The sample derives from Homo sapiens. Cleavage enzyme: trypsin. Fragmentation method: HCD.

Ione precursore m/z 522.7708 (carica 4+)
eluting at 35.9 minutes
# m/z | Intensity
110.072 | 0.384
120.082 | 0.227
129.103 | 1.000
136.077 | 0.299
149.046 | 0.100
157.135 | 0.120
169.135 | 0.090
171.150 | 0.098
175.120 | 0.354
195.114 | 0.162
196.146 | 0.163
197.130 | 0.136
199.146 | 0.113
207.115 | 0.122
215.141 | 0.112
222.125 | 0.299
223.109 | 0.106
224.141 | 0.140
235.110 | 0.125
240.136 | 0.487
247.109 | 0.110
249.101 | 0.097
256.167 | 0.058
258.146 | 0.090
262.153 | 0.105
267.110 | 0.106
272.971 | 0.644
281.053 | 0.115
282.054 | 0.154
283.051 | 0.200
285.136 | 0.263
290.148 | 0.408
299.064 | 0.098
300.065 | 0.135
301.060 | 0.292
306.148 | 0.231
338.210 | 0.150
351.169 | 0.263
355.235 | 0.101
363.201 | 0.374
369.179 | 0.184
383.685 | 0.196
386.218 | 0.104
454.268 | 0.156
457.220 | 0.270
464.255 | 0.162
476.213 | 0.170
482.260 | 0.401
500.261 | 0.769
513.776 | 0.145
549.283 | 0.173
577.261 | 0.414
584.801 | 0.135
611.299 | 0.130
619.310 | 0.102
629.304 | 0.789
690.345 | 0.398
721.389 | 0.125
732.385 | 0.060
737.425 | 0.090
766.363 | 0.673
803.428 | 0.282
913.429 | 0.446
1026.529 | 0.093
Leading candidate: EKEIKEYAAIFHEHTSR (99%)
Formula: C93H142N26O29 | Error: +5.0 ppm | Matched intensity: 50% | Backbone bonds with an ion: 10 of 16
Matched peaks: 175.120 = y1, 262.153 = y2, 363.201 = y3, 500.261 = y4, 629.304 = y5, 766.363 = y6, 383.685 = y6++, 913.429 = y7, 457.220 = y7++, 549.283 = y9++, 584.801 = y10++, 258.146 = b2, 611.299 = y5-H2O, 306.148 = y5-H2O++, 240.136 = b2-H2O, 369.179 = b3-H2O, 482.260 = b4-H2O, 721.389 = b12-H2O++, 207.115 = YA-CO internal, 235.110 = YA internal, 249.101 = HE-H2O internal, 256.167 = AAI internal, 267.110 = HE internal, 285.136 = FH internal, 110.072 = imm H, 120.082 = imm F, 136.077 = imm Y